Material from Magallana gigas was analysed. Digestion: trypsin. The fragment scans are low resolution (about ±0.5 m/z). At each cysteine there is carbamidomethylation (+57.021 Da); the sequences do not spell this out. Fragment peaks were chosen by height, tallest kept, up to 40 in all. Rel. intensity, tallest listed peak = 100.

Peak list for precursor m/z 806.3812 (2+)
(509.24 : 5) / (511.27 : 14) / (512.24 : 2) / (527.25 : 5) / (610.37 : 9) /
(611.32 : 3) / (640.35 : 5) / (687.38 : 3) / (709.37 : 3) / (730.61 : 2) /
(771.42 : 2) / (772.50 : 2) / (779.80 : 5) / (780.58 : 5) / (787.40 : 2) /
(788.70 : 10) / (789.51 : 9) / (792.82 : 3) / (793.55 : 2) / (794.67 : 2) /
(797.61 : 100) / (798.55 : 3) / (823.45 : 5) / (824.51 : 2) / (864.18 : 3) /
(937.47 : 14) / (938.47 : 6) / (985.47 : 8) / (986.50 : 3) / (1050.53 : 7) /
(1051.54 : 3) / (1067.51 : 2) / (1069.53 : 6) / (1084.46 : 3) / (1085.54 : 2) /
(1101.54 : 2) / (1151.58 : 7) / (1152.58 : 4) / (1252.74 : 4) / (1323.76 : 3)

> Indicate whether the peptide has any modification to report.
The answer is no.

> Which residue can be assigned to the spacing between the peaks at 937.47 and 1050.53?
The peaks are 113.06 apart, matching leucine or isoleucine (L/I) with residue mass 113.08.

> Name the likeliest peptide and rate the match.
QCATTLNNVVGCFK, probability 99%

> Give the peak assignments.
{"y4": 511.27, "y5": 610.37, "y6": 709.37, "y7": 823.45, "y8": 937.47, "y9": 1050.53, "y10": 1151.58, "y11": 1252.74, "y12": 1323.76, "b10": 1101.54, "b7-H2O": 771.42, "b9-NH3": 985.47, "b10-NH3": 1084.46, "precursor-H2O++": 797.61, "y4 isotope": 512.24, "y5 isotope": 611.32, "y7 isotope": 824.51, "y8 isotope": 938.47, "b9-NH3 isotope": 986.50, "y9 isotope": 1051.54, "y10 isotope": 1152.58}

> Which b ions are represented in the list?
b10.

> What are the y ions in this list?
y4, y5, y6, y7, y8, y9, y10, y11 and y12.

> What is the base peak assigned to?
m/z 797.61: precursor-H2O++, the whole peptide after loss of water.